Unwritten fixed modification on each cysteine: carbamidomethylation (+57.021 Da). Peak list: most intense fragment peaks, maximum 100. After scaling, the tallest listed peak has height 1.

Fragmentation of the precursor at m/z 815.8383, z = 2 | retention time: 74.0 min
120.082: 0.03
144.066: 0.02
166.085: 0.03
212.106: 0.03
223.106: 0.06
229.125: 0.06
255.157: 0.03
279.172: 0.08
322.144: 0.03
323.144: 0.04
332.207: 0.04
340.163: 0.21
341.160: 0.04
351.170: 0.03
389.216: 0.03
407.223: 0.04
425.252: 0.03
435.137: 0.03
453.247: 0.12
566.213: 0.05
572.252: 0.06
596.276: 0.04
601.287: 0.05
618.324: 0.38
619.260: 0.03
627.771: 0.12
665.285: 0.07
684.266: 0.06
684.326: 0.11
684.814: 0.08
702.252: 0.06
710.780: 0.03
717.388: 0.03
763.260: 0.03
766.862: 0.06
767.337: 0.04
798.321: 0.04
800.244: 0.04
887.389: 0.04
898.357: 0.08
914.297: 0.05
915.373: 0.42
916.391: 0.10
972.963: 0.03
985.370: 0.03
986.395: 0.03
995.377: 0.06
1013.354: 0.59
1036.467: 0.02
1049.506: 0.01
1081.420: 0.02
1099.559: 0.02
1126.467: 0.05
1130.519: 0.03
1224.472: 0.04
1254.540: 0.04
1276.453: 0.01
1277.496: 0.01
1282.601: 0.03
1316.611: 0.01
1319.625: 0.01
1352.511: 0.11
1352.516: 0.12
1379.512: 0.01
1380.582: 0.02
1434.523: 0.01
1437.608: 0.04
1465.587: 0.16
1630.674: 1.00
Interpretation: SYS[+79.9663]NMHNVPNQLF (95%); alternatively S[+79.9663]YSNMHNVPNQLF (5%)
The fragments leave the site open.
Modified residues: phosphorylation on S3 | Molecular formula: C68H100N19O24PS | Error: -1.6 ppm | Bonds covered: 7 of 12 | Neutral mass: 1629.662 Da | Peptide ends: one end was not made by the enzyme
Marked peaks under the best match: imm F 120.082; y1 166.085; a2 223.106; y2 279.172; int. PNQ 340.163; y3-18 389.216; y3 407.223; int. PNQL 453.247; y5-17 601.287; y5 618.324; b11-98^2 627.771; y6 717.388; precursor-98^2 766.862; b6 800.244; b7 914.297; b8-98 915.373; b8 1013.354; b10-98 1126.467; b10 1224.472; b11-98 1254.540; y11-98 1282.601; b11 1352.511; y11 1380.582; b12 1465.587; precursor 1630.674

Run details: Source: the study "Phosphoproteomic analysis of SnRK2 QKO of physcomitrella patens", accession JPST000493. The study looks for phosphoproteins that act downstream of SnRK2 protein kinases in abscisic acid (ABA) signalling in the moss Physcomitrella patens. Phosphoproteomes of a SnRK2 quadruple knockout mutant were measured by label-free LC-MS/MS, presumably alongside wild type. Digestion was done with trypsin. What were the spectra measured on? TripleTOF 5600.